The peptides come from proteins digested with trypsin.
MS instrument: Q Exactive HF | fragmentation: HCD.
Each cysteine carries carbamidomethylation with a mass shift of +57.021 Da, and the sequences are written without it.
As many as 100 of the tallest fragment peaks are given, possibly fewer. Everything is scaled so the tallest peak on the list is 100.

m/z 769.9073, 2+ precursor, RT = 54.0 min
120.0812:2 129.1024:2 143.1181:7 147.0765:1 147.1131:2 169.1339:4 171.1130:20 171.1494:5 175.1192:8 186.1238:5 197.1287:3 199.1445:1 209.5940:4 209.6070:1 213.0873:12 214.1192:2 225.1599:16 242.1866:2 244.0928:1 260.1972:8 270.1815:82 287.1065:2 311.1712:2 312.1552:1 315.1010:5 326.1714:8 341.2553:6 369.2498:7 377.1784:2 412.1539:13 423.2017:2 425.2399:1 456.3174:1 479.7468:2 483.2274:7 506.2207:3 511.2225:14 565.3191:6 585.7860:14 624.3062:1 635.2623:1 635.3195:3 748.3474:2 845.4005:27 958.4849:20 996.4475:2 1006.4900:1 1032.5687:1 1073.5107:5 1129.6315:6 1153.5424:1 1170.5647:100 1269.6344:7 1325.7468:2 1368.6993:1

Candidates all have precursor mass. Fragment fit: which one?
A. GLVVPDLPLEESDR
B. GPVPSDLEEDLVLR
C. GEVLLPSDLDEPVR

A
In terms of matched b and y ions, the counts are 18 for A, 1 for B and 1 for C.

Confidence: confident, 99%
Peak annotations:
143.1181 a2
169.1339 VP-CO internal
171.1130 b2
171.1494 VV-CO internal
175.1192 y1
197.1287 VP internal
199.1445 VV internal
213.0873 PD internal
242.1866 a3
270.1815 b3
312.1552 VPD internal
326.1714 PDL internal
341.2553 a4
369.2498 b4
377.1784 y3
423.2017 y7^2
425.2399 VPDL internal
479.7468 y8^2
506.2207 y4
585.7860 y10^2
635.2623 y5
635.3195 y11^2
748.3474 y6
845.4005 y7
958.4849 y8
1073.5107 y9
1153.5424 y10-NH3
1170.5647 y10
1269.6344 y11
1368.6993 y12